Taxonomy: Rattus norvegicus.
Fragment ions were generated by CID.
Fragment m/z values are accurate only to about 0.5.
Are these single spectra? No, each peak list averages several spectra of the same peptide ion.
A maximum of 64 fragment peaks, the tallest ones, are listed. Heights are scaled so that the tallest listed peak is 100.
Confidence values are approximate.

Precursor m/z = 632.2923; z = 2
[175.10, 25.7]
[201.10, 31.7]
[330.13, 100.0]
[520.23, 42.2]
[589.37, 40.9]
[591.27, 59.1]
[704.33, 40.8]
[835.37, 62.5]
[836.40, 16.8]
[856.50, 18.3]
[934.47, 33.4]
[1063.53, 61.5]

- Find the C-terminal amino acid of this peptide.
  K (lysine).

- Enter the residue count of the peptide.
  Its length is 11 residues.

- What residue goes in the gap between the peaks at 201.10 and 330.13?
  A difference of 129.03 is observed; it matches glutamate (E), residue mass 129.04.

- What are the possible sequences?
    AEEVMLAEEDK (prob. 99%)

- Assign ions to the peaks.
  b2 201.10, b3 330.13, y4 520.23, y5 591.27, y6 704.33, y7 835.37, y7+i 836.40, y8 934.47, y9 1063.53

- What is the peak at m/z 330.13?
  For m/z 330.13, the assignment is b3: the first 3 residues (AEE), charge 1+.

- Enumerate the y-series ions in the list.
  y4, y5, y6, y7, y8 and y9.

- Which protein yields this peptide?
  Voltage-dependent N-type calcium channel subunit alpha-1B (Cacna1b, Q02294), residues 395 to 405.

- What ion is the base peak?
  The annotation at m/z 330.13 is b3, which stands for the first 3 residues (AEE), charge 1+.